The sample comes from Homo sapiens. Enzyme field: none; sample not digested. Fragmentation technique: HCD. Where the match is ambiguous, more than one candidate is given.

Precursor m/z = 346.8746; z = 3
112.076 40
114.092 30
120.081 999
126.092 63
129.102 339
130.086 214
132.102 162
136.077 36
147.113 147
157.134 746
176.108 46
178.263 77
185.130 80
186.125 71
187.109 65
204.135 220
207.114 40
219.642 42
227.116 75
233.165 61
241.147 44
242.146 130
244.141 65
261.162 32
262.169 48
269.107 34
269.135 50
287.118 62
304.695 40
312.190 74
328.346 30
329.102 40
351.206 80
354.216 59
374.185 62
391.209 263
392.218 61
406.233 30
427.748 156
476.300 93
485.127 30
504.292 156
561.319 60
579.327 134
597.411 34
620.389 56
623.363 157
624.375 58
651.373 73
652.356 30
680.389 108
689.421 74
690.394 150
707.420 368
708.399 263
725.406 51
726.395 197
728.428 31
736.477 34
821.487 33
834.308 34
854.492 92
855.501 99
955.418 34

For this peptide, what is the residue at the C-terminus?
Lysine [K].

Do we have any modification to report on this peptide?
The answer is no.

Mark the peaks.
y1: 147.113
y2: 204.135
y3: 351.206
y3++: 176.108
y5: 620.389
y6: 707.420
y6++: 354.216
y7: 854.492
y7++: 427.748
b2: 185.130
y1-H2O: 129.102
y1-NH3: 130.086
y2-H2O: 186.125
y2-NH3: 187.109
y6-H2O: 689.421
y6-NH3: 690.394
a2: 157.134
int LF-CO: 233.165
int SR: 244.141
int LF: 261.162
int FSR: 391.209
int LFSR: 504.292
imm. F: 120.081
y7 13C: 855.501

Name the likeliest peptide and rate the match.
ALFSRIFGK 99%

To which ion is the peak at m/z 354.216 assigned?
Ion: y6++. m/z: 354.216. Corresponds to the last 6 residues (SRIFGK), charge 2+.

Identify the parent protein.
ADP-ribosylation factor 5 (ARF5, P84085), residues 7 to 15.